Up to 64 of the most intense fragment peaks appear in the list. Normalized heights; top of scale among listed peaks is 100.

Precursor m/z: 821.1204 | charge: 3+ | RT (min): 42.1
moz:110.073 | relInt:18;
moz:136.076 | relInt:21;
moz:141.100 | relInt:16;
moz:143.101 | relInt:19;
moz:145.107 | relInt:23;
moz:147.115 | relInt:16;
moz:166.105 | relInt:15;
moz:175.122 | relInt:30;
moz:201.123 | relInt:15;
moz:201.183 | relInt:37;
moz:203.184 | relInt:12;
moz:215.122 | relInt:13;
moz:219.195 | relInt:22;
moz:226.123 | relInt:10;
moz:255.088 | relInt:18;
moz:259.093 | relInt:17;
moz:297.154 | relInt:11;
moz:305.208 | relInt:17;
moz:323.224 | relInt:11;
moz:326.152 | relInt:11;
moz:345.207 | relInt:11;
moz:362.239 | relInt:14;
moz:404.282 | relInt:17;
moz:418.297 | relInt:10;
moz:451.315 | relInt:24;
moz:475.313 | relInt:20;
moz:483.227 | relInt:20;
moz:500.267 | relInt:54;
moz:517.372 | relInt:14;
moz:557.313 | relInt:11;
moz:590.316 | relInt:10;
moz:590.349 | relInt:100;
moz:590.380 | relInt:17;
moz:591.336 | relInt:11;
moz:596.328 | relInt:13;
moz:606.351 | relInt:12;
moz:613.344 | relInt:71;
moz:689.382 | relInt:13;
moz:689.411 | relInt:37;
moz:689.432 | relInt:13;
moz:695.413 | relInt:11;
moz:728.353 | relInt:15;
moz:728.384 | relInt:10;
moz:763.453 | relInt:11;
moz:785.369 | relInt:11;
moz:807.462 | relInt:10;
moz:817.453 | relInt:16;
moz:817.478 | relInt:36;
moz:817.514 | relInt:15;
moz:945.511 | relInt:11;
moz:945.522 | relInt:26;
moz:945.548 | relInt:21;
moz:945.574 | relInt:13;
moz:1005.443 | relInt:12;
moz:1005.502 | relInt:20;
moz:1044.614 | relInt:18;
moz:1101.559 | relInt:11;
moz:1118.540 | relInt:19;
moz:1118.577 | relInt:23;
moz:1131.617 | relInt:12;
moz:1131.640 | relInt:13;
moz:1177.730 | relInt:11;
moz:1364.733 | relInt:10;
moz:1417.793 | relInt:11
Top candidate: [iTRAQ8plex]-GLDVQQVSLVINYDLPNNR (confidence 0.99)
Modified residues: an iTRAQ 8-plex tag on the N-terminus | Molecular formula: C101[13C]7H177N30[15N]O34 | Calculated mass: 2460.3279 Da | Mass error: +4.6 ppm | Explained intensity: 44% | Bond coverage: 14 of 18 | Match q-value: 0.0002
Peak assignments:
moz:110.073 | relInt:18 | annotation:unknown;
moz:136.076 | relInt:21 | annotation:immonium Y;
moz:141.100 | relInt:16 | annotation:unknown;
moz:143.101 | relInt:19 | annotation:unknown;
moz:145.107 | relInt:23 | annotation:unknown;
moz:147.115 | relInt:16 | annotation:unknown;
moz:166.105 | relInt:15 | annotation:unknown;
moz:175.122 | relInt:30 | annotation:y1;
moz:201.123 | relInt:15 | annotation:unknown;
moz:201.183 | relInt:37 | annotation:unknown;
moz:203.184 | relInt:12 | annotation:unknown;
moz:215.122 | relInt:13 | annotation:unknown;
moz:219.195 | relInt:22 | annotation:unknown;
moz:226.123 | relInt:10 | annotation:unknown;
moz:255.088 | relInt:18 | annotation:unknown;
moz:259.093 | relInt:17 | annotation:unknown;
moz:297.154 | relInt:11 | annotation:unknown;
moz:305.208 | relInt:17 | annotation:unknown;
moz:323.224 | relInt:11 | annotation:unknown;
moz:326.152 | relInt:11 | annotation:unknown;
moz:345.207 | relInt:11 | annotation:unknown;
moz:362.239 | relInt:14 | annotation:b1;
moz:404.282 | relInt:17 | annotation:unknown;
moz:418.297 | relInt:10 | annotation:unknown;
moz:451.315 | relInt:24 | annotation:unknown;
moz:475.313 | relInt:20 | annotation:b2;
moz:483.227 | relInt:20 | annotation:y4-17;
moz:500.267 | relInt:54 | annotation:y4;
moz:517.372 | relInt:14 | annotation:unknown;
moz:557.313 | relInt:11 | annotation:unknown;
moz:590.316 | relInt:10 | annotation:unknown;
moz:590.349 | relInt:100 | annotation:b3;
moz:590.380 | relInt:17 | annotation:unknown;
moz:591.336 | relInt:11 | annotation:unknown;
moz:596.328 | relInt:13 | annotation:y5-17;
moz:606.351 | relInt:12 | annotation:unknown;
moz:613.344 | relInt:71 | annotation:y5;
moz:689.382 | relInt:13 | annotation:unknown;
moz:689.411 | relInt:37 | annotation:b4;
moz:689.432 | relInt:13 | annotation:unknown;
moz:695.413 | relInt:11 | annotation:unknown;
moz:728.353 | relInt:15 | annotation:unknown;
moz:728.384 | relInt:10 | annotation:y6;
moz:763.453 | relInt:11 | annotation:unknown;
moz:785.369 | relInt:11 | annotation:unknown;
moz:807.462 | relInt:10 | annotation:unknown;
moz:817.453 | relInt:16 | annotation:unknown;
moz:817.478 | relInt:36 | annotation:b5;
moz:817.514 | relInt:15 | annotation:unknown;
moz:945.511 | relInt:11 | annotation:unknown;
moz:945.522 | relInt:26 | annotation:b6;
moz:945.548 | relInt:21 | annotation:unknown;
moz:945.574 | relInt:13 | annotation:unknown;
moz:1005.443 | relInt:12 | annotation:unknown;
moz:1005.502 | relInt:20 | annotation:y8;
moz:1044.614 | relInt:18 | annotation:b7;
moz:1101.559 | relInt:11 | annotation:y9-17;
moz:1118.540 | relInt:19 | annotation:unknown;
moz:1118.577 | relInt:23 | annotation:y9;
moz:1131.617 | relInt:12 | annotation:unknown;
moz:1131.640 | relInt:13 | annotation:b8;
moz:1177.730 | relInt:11 | annotation:unknown;
moz:1364.733 | relInt:10 | annotation:unknown;
moz:1417.793 | relInt:11 | annotation:unknown

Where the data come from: Sample: Arachis hypogaea. Sample details: run type: fraction series; material: shell; extract: high-pH reversed-phase peptide fraction; itraq channels: mixed treatment conditions. Protein digestion was performed with trypsin. The peptides were measured on TripleTOF 5600.